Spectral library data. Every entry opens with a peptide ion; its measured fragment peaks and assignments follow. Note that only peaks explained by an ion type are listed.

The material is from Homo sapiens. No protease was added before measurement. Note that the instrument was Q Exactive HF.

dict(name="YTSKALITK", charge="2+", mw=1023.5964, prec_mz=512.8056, mz=[74.061,84.081,86.097,129.103,130.087,136.076,147.113,230.150,237.124,247.107,248.161,265.119,361.244,474.329,545.367,551.283,664.366,673.460,742.483,760.493,777.448,861.544,1024.599], intensity=[8,73,16,100,13,57,22,6,27,5,16,11,4,4,14,3,7,7,3,40,5,28,30], annotation=["immonium T","immonium K-17","immonium L/I","y1-18","y1-17","immonium Y","y1","y2-18","a2","b2-18","y2","b2","y3","y4","y5","b5","b6","y6","y7-18","y7","b7","y8","precursor"])
Match probability: 99%

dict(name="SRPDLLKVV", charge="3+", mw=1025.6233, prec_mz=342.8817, mz=[72.082,86.097,118.087,173.129,185.092,213.087,217.155,227.114,242.187,244.141,341.255,345.250,456.220,458.334,569.305,682.386], intensity=[36,100,7,13,3,9,4,22,18,13,5,10,60,4,11,5], annotation=["immonium V","immonium L/I","y1","y3^2","PD-28 internal","PD internal","y2","b2-17","LK internal","b2","LKV internal","y3","b4","y4","b5","b6"])
Match probability: 99%